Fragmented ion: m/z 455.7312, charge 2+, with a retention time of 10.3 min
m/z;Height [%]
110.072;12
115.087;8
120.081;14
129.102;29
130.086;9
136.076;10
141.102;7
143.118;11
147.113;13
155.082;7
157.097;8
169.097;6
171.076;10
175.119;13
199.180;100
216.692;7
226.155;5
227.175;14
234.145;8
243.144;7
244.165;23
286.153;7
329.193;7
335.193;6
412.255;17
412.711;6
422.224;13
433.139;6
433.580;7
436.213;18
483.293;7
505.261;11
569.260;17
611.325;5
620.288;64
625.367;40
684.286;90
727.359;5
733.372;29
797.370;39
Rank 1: IIDM[Oxidation]STSK
Confidence: 99%
Chemical formula: C37H67N9O15S
Calculated mass: 909.4477 Da
Bonds covered: 7 of 7
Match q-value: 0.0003
Protein: Eukaryotic translation initiation factor 5A (A0A0F7SQT9)
Measured neutral mass: 909.448 Da
Order not fixed by the main ion series: none
Peak assignments:
| m/z | ion |
|---|---|
| 147.11 | y(1) |
| 234.15 | y(2) |
| 335.19 | y(3) |
| 422.22 | y(4) |
| 569.26 | y(5) |
| 684.29 | y(6) |
| 797.37 | y(7) |
| 227.18 | b(2) |
| 129.10 | y(1)-18 |
| 130.09 | y(1)-17 |
| 505.26 | y(5)-64 |
| 620.29 | y(6)-64 |
| 733.37 | y(7)-64 |
| 199.18 | a(2) |

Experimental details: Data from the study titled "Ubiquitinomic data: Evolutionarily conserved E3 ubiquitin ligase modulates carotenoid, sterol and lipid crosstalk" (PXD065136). The sample was taken from Phaffia rhodozyma. The sample: strain: CBS 6938; material: cells; time: 12 h culture; extract: K-ε-GG ubiquitin remnant peptide enrichment. The proteins had been digested by trypsin. Instrument: Q Exactive HF-X, HCD.